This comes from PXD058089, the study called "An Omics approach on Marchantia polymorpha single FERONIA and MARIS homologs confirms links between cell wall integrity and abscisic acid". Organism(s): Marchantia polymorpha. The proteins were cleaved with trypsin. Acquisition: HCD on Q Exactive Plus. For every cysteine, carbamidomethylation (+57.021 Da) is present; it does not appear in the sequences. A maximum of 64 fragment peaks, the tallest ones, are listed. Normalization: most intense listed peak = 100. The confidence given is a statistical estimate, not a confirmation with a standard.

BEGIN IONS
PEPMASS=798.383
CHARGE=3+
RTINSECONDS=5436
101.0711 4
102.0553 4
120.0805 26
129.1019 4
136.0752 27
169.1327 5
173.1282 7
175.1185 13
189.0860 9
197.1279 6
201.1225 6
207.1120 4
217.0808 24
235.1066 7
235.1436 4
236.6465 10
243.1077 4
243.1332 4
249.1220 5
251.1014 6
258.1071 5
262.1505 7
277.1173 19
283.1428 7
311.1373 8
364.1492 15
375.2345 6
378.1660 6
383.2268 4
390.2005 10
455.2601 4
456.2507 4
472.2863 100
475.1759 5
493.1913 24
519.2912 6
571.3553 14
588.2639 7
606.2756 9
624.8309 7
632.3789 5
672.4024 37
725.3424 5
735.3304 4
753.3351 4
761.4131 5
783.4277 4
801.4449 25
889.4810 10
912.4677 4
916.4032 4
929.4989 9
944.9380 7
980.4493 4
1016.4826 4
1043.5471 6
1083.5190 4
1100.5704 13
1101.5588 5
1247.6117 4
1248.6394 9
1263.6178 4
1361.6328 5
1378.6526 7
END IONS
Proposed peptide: SEFEIFYVDYGNQETVPLSR
How sure: firm
Formula: C109H157N25O36 | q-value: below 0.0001 | Order taken from the database: S1-E2, F6-Y7
Interpreted peaks: 472.2863 is y4; 672.4024 is y6; 136.0752 is Y immonium; 120.0805 is F immonium; 801.4449 is y7; 493.1913 is b4; 217.0808 is b2; 277.1173 is EF internal; 364.1492 is b3; 571.3553 is y5; 1100.5704 is y10; 175.1185 is y1; 390.2005 is FEI internal; 236.6465 is y4^2+; 189.0860 is a2; 929.4989 is y8; 606.2756 is b5; 311.1373 is FY internal; 1378.6526 is y12; 262.1505 is y2; 588.2639 is b5-18; 283.1428 is FY-28 internal; 173.1282 is TV-28 internal; 201.1225 is TV internal; 197.1279 is VP internal; 378.1660 is YVD internal; 1043.5471 is y9; 375.2345 is y3; 475.1759 is b4-18; 169.1327 is VP-28 internal; 258.1071 is QE internal; 249.1220 is EF-28 internal; 1361.6328 is y12-17; 456.2507 is y8-18^2+; 735.3304 is b6-18; 1263.6178 is y11; 455.2601 is y4-17; 243.1077 is NQ internal; 783.4277 is y7-18; 916.4032 is b7; 102.0553 is E immonium; 101.0711 is Q immonium; 243.1332 is EI internal; 912.4677 is y8-17